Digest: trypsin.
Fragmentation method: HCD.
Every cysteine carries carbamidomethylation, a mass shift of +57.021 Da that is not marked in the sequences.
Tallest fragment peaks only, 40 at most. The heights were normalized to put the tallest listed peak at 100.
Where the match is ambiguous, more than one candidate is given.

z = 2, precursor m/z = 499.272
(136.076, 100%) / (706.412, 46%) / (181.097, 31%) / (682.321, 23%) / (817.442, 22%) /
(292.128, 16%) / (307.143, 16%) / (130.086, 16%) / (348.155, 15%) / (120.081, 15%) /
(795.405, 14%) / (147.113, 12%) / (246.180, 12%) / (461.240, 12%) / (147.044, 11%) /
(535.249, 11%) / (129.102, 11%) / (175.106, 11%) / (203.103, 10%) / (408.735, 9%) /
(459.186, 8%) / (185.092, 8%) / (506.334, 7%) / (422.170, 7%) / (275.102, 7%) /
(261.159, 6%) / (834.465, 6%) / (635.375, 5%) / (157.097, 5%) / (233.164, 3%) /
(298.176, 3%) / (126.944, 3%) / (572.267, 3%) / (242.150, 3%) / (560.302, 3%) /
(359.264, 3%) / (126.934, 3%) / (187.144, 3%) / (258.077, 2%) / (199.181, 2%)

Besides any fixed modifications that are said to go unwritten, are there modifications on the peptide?
Nope.

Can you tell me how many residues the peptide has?
8 residues.

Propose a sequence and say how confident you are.
YQAEFLVK
Confidence in the match: very strong

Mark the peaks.
immonium F = 120.081, y1-H2O = 129.102, y1-NH3 = 130.086, immonium Y = 136.076, y1 = 147.113, int. FL-CO = 233.164, y2 = 246.180, int. FL = 261.159, b2-NH3 = 275.102, b2 = 292.128, int. AEF = 348.155, y3 = 359.264, y7-H2O(2+) = 408.735, int. AEFL = 461.240, y4 = 506.334, y5 = 635.375, y6 = 706.412, y7-NH3 = 817.442, y7 = 834.465
Probably mixed in: TTIFLDCK, 2+, precursor 499.25. Ions: b2 = 203.103, y2 = 307.143, y3 = 422.170, y4 = 535.249, y5 = 682.321, y6 = 795.405